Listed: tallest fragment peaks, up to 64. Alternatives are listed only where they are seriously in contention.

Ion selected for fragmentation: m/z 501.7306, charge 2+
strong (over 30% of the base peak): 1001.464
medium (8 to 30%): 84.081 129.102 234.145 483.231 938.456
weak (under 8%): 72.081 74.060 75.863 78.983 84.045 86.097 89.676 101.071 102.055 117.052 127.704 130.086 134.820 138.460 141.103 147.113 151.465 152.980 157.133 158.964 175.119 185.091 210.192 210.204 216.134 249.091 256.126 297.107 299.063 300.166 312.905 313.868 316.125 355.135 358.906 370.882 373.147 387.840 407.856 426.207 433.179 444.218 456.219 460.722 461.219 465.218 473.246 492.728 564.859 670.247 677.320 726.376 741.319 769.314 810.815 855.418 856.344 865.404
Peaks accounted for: 147.113 y_1+; 234.145 y_2+; 855.418 y_8+; 299.063 b_2+; 670.247 b_6+; 769.314 b_7+; 856.344 b_8+; 129.102 y_1-H2O+; 130.086 y_1-NH3+; 216.134 y_2-H2O+; 741.319 a_7+; 492.728 precursor-H2O++; 72.081 immonium V; 74.060 immonium T; 84.045 immonium Q-NH3; 84.081 immonium K-NH3; 101.071 immonium Q
Peptide: M[+15.9949]ETQAAVSK with a sodium ion in place of a proton (+21.982 Da) (unlocalised) (0.90)
From protein: A-type ATP synthase subunit I (atpI, A0A060HN12)
Position in protein: 21-29
Protein's organism: Nitrososphaera viennensis
Observed mass: 1001.447 Da

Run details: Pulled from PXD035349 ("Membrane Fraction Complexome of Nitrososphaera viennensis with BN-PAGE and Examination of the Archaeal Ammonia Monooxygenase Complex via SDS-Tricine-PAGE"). Sample organism: Nitrososphaera viennensis EN76. Experimental condition: strain: EN76; material: membrane fraction; medium: freshwater medium with ammonium chloride and pyruvate; setting: continuous bioreactor culture; extract: n-dodecyl-beta-D-maltoside solubilised membrane proteins, gel bands. Peptides were produced with trypsin as the protease. Which instrument? Q Exactive HF. Charge deconvolution was applied to those fragments whose charge was readable.